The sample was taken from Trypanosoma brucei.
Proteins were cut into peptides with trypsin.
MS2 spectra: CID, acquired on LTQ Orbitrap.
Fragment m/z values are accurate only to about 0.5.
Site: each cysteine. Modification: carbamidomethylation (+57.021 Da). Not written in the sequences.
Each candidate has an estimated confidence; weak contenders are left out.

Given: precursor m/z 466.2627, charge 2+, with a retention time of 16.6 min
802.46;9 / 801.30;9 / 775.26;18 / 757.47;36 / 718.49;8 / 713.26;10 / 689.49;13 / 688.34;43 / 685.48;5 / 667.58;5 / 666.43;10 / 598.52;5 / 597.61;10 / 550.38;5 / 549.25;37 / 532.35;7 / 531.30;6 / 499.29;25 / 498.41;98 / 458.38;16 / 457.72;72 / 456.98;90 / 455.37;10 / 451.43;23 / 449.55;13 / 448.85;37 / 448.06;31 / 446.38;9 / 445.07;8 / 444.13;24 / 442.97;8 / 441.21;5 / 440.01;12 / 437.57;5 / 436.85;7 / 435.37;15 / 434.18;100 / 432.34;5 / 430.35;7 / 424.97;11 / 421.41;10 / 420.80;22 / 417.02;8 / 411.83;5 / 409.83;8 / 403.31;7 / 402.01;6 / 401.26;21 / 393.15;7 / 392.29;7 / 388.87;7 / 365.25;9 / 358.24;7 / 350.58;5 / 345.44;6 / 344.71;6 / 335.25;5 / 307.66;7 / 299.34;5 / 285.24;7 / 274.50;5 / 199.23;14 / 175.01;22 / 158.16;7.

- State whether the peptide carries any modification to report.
  No, none to report.

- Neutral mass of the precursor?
  The expression (m/z − 1.00728) × 2 evaluates to 930.511 Da.

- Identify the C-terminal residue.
  R (arginine).

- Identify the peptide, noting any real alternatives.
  {"IIRDVCR": 0.95}

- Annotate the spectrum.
  158.16 [y1-NH3]; 175.01 [y1]; 199.23 [a2]; 335.25 [y2]; 365.25 [b3-H2O]; 409.83 [y6^2]; 434.18 [y3]; 435.37 [y3 M+1]; 456.98 [precursor-H2O^2]; 498.41 [b4]; 499.29 [b4 M+1]; 531.30 [y4-H2O]; 549.25 [y4]; 550.38 [y4 M+1]; 757.47 [b6]

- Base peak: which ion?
  It is y3 at m/z 434.18: the last 3 residues (VCR), charge 1+.

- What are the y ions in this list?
  y1, y2, y3, y4 and y6.

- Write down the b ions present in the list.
  b4 and b6.